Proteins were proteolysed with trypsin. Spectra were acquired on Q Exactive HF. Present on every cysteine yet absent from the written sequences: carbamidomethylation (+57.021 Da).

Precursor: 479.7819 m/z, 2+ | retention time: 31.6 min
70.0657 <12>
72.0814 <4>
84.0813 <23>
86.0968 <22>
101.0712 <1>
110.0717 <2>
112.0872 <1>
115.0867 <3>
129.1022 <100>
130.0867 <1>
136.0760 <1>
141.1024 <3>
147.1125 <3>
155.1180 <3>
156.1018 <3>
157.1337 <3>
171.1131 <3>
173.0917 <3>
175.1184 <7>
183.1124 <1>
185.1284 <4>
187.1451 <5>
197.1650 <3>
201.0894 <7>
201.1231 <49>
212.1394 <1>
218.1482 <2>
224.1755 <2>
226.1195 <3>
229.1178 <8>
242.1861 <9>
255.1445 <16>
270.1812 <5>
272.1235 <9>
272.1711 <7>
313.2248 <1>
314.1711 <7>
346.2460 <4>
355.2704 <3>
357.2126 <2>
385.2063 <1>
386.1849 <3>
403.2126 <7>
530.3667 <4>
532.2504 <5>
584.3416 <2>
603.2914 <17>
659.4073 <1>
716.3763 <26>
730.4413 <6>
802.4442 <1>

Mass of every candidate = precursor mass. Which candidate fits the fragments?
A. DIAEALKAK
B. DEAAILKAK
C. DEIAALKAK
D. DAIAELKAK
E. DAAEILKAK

A

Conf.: highly likely
Annotated peaks: imm. K-NH3 = 84.0813 | imm. L/I = 86.0968 | y1-H2O = 129.1022 | y1-NH3 = 130.0867 | y1 = 147.1125 | a2 = 201.1231 | y2 = 218.1482 | b2 = 229.1178 | int(AEA) = 272.1235 | int(ALK) = 313.2248 | int(IAE) = 314.1711 | y3 = 346.2460 | y7-NH3++ = 357.2126 | int(IAEA) = 385.2063 | y5 = 530.3667 | y6 = 659.4073 | y7 = 730.4413
Probably co-isolated: LKLAEMPR (2+, m/z 479.28): y1 = 175.1184 | b2 = 242.1861 | y2 = 272.1711 | b3 = 355.2704 | y3 = 403.2126 | y4 = 532.2504 | y5 = 603.2914 | y6 = 716.3763